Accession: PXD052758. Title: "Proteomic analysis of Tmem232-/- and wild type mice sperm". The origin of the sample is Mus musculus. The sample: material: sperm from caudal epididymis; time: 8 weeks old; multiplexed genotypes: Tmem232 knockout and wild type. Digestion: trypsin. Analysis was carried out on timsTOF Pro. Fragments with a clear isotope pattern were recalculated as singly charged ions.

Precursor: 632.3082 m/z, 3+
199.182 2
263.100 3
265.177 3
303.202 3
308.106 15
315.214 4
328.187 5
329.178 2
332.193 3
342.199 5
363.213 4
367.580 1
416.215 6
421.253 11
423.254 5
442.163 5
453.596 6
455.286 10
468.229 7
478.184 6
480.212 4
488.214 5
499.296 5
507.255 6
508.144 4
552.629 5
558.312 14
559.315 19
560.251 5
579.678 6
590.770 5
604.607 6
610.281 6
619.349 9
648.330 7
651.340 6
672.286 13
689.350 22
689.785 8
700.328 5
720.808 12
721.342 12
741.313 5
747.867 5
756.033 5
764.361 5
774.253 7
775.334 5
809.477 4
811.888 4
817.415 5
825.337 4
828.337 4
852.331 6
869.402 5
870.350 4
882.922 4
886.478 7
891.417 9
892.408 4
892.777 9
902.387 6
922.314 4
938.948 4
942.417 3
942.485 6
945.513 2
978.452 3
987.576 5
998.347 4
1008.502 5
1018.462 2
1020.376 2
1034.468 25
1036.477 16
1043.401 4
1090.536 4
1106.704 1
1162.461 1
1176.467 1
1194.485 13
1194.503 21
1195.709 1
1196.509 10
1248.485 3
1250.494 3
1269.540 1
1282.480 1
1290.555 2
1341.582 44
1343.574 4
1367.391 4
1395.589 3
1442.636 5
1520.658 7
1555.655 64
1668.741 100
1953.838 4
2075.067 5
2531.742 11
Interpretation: LILDVFC(cam)GC(cam)QMHFVR (confidence 99%)
Modified residues: carbamidomethylation on C7 and carbamidomethylation on C9
Molecular formula: C84H131N23O21S3
Precursor mass error: -1.3 ppm
Share of listed intensity explained: 46%
Bonds covered: 11 of 14
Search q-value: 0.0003
Measured neutral mass: 1893.903 Da
Order not shown by the fragments: G8-C9, F13-R15
Fragment matches:
a2: 199.182
FC(cam) internal: 308.106
LDV internal: 328.187
ILD internal: 342.199
y3: 421.253
b4: 455.286
y4: 558.312
y5: 689.350
y11(2+): 720.808
y6: 817.415
y14(2+): 891.417
y8: 1034.468
y9: 1194.503
y10: 1341.582
y12: 1555.655
y13: 1668.741